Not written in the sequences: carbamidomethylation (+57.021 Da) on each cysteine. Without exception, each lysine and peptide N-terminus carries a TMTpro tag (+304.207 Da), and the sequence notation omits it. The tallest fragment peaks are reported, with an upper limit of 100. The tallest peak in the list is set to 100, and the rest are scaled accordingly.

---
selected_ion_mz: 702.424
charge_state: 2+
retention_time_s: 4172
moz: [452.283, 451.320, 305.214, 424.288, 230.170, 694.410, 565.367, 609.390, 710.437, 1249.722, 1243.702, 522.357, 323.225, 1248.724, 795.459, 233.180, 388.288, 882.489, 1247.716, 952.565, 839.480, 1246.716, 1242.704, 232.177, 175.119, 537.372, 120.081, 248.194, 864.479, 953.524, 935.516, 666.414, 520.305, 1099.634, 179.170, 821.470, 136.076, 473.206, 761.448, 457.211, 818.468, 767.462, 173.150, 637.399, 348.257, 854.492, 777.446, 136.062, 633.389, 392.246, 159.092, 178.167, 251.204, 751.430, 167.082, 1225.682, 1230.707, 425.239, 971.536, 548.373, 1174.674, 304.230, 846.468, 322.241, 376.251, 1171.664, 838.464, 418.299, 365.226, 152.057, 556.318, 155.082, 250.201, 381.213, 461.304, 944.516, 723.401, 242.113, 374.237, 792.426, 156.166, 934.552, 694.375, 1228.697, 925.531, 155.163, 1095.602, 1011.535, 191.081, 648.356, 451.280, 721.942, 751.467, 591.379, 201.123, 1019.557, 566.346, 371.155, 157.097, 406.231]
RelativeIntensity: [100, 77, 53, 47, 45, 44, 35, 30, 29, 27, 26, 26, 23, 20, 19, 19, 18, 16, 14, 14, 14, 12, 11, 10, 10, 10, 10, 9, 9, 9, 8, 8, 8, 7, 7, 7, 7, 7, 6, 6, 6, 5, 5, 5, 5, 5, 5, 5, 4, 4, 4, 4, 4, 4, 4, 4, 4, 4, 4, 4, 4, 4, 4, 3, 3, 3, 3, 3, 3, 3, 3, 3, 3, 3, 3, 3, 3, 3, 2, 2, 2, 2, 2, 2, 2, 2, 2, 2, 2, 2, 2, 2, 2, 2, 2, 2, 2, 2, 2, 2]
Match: FLETSAK
Estimated probability: 70%
Other contenders: FIETSAK, 30%
The sequence fits with Ile and with Leu.
Neutral mass: 1402.833 Da
Assignments (first sequence): 120.08 = imm F, 305.21 = intact tag, 424.29 = a1, 451.32 = y1, 452.28 = b1, 522.36 = y2, 537.37 = a2, 565.37 = b2, 591.38 = y3-H2O, 609.39 = y3, 666.41 = a3, 694.41 = b3, 710.44 = y4, 767.46 = a4, 777.45 = b4-H2O, 795.46 = b4, 821.47 = y5-H2O, 839.48 = y5, 854.49 = a5, 864.48 = b5-H2O, 882.49 = b5, 925.53 = a6, 934.55 = y6-H2O, 935.52 = b6-H2O, 952.57 = y6, 953.52 = b6

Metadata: The sample under study is from Mus musculus. Experimental condition: run type: fraction series; material: leukemia cells from xenograft; health: CRLF2-rearranged Ph-like B-cell acute lymphoblastic leukemia; treatment: ruxolitinib in vivo; extract: TiO2 phosphopeptide enrichment; mixed channels: ruxolitinib 0, 3, 7, 28, 56 days in two xenograft models; fraction: 20. Proteins were proteolysed with trypsin. Mass spectrometer Q Exactive HF, fragmentation HCD.